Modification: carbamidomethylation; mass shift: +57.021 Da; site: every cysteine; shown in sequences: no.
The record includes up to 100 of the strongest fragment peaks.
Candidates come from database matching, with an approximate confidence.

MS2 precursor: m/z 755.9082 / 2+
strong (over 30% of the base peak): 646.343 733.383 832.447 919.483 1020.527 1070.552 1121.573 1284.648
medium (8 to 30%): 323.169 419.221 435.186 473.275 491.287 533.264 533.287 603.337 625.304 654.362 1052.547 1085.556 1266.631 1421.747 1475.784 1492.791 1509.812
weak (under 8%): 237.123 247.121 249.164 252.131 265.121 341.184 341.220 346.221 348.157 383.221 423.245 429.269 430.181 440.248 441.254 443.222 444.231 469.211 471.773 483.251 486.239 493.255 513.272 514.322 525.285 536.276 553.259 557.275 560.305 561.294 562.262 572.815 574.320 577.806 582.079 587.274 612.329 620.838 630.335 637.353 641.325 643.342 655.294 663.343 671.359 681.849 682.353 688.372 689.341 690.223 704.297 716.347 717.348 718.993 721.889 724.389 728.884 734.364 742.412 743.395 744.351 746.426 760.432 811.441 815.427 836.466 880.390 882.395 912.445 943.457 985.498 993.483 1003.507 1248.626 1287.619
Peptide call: LLYTTSVSLNSANK
Estimated confidence: very high
Calculated mass: 1509.8039 Da
Precursor error: -1.3 ppm
Share of listed intensity explained: 50%
Backbone bonds with an ion: 9 of 13
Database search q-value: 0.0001
Neutral mass: 1509.802 Da
Order taken from the database: S11-K14
Peaks accounted for: y_4 = 419.22, y_5 = 533.26, y_6 = 646.34, y_7 = 733.38, y_8 = 832.45, y_9 = 919.48, y_10 = 1020.53, y_11 = 1121.57, y_11^2 = 561.29, y_12 = 1284.65, b_4 = 491.29, y_7-NH3 = 716.35, y_8-NH3 = 815.43, y_10-NH3 = 1003.51, y_12-H2O = 1266.63, b_4-H2O = 473.28, b_5-H2O = 574.32, b_7-H2O = 760.43

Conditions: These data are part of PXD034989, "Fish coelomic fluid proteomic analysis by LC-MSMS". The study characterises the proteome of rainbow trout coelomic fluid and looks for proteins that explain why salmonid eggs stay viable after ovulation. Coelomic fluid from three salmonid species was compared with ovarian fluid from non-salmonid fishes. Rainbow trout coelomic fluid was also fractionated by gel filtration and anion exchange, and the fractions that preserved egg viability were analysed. Digested with trypsin. Source instrument: timsTOF Pro.